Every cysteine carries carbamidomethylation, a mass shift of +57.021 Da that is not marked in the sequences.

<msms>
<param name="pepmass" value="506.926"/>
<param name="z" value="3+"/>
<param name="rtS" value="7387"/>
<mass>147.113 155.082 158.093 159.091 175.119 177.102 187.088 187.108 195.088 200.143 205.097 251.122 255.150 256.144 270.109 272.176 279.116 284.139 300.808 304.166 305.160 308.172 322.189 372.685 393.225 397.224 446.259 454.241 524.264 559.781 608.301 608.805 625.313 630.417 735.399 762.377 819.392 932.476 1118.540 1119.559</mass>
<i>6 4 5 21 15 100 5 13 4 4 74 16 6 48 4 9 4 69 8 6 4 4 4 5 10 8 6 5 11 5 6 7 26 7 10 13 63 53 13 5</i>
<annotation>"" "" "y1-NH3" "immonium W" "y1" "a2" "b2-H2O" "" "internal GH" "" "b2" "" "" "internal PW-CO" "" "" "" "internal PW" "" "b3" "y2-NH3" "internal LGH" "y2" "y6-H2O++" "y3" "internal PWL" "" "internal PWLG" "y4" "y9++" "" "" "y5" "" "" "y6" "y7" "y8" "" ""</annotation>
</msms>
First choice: GFVPWLGHTMAFR
Reliability: 0.99
Molecular formula: C73H103N19O15S; Explained intensity: 81%; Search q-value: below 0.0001; Residues whose order the peaks leave open: G1-F2

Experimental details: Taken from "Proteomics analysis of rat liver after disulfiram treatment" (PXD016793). The sample analysed here came from Rattus norvegicus. Experimental condition: strain: Sprague-Dawley; material: liver; treatment: none (standard diet alone); dose: 0 mg/kg body weight; medium: standard diet; time: 12 weeks. Cleaved with trypsin. Spectra from Q Exactive, fragmentation method HCD.